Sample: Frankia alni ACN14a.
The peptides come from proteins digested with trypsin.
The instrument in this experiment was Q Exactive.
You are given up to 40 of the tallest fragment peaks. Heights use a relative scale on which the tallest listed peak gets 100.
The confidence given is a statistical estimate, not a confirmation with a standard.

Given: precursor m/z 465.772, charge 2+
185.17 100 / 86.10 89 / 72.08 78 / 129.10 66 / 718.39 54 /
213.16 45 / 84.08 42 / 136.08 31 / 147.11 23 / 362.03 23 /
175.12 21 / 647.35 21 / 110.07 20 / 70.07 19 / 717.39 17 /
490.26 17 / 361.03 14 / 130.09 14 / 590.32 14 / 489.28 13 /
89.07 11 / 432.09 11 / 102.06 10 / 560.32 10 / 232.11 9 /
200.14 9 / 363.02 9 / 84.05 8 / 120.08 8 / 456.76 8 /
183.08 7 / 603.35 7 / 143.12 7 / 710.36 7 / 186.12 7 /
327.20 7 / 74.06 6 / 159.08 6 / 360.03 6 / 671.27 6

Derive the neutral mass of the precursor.
It is 929.529 Da, since (m/z − 1.00728) × 2 gives that value.

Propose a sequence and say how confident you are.
1. VLASAGIGSR: 99%

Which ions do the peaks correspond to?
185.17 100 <a2> / 86.10 89 <imm(L/I)> / 72.08 78 <imm(V)> / 129.10 66 <none> / 718.39 54 <y8> /
213.16 45 <b2> / 84.08 42 <none> / 136.08 31 <none> / 147.11 23 <none> / 362.03 23 <none> /
175.12 21 <y1> / 647.35 21 <y7> / 110.07 20 <none> / 70.07 19 <none> / 717.39 17 <none> /
490.26 17 <none> / 361.03 14 <none> / 130.09 14 <none> / 590.32 14 <none> / 489.28 13 <y5> /
89.07 11 <none> / 432.09 11 <none> / 102.06 10 <none> / 560.32 10 <y6> / 232.11 9 <none> /
200.14 9 <none> / 363.02 9 <none> / 84.05 8 <none> / 120.08 8 <none> / 456.76 8 <precursor-H2O(2+)> /
183.08 7 <none> / 603.35 7 <none> / 143.12 7 <none> / 710.36 7 <none> / 186.12 7 <none> /
327.20 7 <none> / 74.06 6 <none> / 159.08 6 <internal AS> / 360.03 6 <none> / 671.27 6 <none>